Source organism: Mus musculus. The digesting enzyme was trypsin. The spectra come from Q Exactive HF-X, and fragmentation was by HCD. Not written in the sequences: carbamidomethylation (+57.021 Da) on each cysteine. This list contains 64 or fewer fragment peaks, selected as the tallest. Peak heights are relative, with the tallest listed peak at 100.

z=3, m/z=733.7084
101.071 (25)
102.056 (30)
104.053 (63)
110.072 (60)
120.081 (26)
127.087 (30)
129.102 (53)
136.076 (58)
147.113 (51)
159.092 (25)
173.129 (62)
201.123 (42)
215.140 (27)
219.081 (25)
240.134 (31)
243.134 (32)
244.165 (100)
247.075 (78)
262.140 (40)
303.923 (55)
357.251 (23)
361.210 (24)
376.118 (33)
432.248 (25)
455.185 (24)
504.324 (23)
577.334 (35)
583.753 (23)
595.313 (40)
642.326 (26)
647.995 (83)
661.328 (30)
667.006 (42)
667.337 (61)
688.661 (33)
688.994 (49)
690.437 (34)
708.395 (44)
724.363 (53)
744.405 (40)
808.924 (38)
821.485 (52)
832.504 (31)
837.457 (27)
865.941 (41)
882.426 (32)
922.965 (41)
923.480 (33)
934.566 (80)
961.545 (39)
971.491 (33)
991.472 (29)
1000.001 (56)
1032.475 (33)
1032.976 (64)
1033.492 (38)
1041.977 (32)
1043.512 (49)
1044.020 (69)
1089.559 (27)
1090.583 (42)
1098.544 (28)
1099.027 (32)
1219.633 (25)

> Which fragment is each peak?
ion	m/z
y1	147.113
y2	262.140
y3	361.210
y4	432.248
y5	595.313
y6	708.395
y7	821.485
y8	934.566
y13^2	744.405
y14^2	808.924
y15^2	865.941
y16^2	922.965
y17^2	971.491
y17^3	647.995
y18^2	1000.001
y18^3	667.006
y19^2	1043.512
b2	201.123
b11^2	583.753
y1-H2O	129.102
y10-NH3^2	577.334
y18-NH3^2	991.472
b3-H2O	240.134
a2	173.129
internal-MD-CO	219.081
internal-MD	247.075
immonium E	102.056
immonium M	104.053
immonium H	110.072
immonium Y	136.076
y18^3+i	667.337
y19^2+i	1044.020

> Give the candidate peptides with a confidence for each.
1. LSGPNNEAMDHVIILYAVDK: high, 99%